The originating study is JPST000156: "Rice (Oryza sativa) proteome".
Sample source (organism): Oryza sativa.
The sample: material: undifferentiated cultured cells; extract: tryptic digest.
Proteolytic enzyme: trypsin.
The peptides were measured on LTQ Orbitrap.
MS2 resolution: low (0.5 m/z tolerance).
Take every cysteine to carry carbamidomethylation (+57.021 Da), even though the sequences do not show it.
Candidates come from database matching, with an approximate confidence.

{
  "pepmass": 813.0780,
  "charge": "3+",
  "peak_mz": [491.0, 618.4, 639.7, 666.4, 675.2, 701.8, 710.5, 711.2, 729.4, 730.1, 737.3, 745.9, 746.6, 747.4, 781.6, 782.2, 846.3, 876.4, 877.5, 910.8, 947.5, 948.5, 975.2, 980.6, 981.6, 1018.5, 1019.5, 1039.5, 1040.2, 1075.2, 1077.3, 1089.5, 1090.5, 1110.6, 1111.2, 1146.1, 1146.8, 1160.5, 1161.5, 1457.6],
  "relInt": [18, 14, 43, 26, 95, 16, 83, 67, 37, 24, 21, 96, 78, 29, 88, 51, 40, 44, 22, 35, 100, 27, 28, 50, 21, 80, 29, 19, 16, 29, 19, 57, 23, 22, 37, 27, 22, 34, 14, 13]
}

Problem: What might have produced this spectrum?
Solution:
1) KRPPTALSEPEAAAAAEEEEAAAK	0.99

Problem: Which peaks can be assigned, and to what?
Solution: b9++ (491.0) | y6 (618.4) | b12++ (639.7) | b13++ (675.2) | b14++ (710.5) | y15++ (729.4) | b15++ (745.9) | b16++ (781.6) | b17++ (846.3) | y8 (876.4) | y8 isotope (877.5) | b18++ (910.8) | y9 (947.5) | y9 isotope (948.5) | b19++ (975.2) | b9 (980.6) | b9 isotope (981.6) | y10 (1018.5) | y10 isotope (1019.5) | b20++ (1039.5) | b21++ (1075.2) | y22++ (1077.3) | y11 (1089.5) | y11 isotope (1090.5) | b22++ (1110.6) | b23++ or y23-H2O++ (1146.1) | y12 (1160.5) | y12 isotope (1161.5) | y15 (1457.6)